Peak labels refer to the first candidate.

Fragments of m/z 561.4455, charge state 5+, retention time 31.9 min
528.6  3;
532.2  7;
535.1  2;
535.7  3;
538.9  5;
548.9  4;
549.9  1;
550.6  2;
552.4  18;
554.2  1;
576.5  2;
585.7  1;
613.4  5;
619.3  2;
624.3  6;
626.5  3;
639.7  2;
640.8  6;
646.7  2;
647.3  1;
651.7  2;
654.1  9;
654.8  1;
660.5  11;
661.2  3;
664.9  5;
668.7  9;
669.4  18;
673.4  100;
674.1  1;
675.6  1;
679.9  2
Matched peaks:
b12^2: 660.5
ID: SPM(ox)M(ox)PENAENEGDALLQFTAEFSSR
Estimated confidence: 0.60
Runners-up: another sequence or form (prob. 0.40)

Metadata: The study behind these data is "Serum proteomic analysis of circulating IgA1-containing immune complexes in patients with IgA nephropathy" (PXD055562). In terms of species, the sample is from Homo sapiens. The sample: material: blood serum; extract: IgA1 immune complex fraction. Cleavage enzyme: trypsin. Measured on LTQ Orbitrap Velos. The fragment scans are low resolution (about ±0.5 m/z).